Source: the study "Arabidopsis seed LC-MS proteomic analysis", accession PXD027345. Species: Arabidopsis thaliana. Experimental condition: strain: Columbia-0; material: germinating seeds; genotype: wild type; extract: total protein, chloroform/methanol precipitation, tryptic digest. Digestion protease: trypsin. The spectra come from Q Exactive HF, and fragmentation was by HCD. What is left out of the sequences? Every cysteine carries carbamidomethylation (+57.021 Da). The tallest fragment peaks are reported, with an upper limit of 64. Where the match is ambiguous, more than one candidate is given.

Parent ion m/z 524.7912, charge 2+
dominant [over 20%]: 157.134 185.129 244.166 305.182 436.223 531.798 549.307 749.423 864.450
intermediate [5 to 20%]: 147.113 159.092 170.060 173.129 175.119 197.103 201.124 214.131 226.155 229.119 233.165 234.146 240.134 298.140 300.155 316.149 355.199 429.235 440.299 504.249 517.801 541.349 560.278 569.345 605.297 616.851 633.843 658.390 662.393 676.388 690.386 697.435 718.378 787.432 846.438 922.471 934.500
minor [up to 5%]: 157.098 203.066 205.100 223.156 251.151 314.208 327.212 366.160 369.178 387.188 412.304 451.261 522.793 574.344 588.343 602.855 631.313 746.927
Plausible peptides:
- ALDSLLMASK [almost certain, 99%]
Calculated mass: 1047.5634 Da
Precursor mass error: +4.2 ppm
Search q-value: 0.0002
Residues whose order the peaks leave open: A1-L2
Peak identities: 147.113 = y1+, 157.134 = a2+, 173.129 = int SL-CO, 185.129 = b2+, 201.124 = int SL, 203.066 = int DS, 229.119 = int LD, 234.146 = y2+, 298.140 = int LDS-H2O, 300.155 = b3+, 305.182 = y3+, 314.208 = int SLL, 316.149 = int LDS, 369.178 = b4-H2O+, 387.188 = b4+, 429.235 = int LDSL, 436.223 = y4+, 549.307 = y5+, 662.393 = y6+, 749.423 = y7+, 846.438 = y8-H2O+, 864.450 = y8+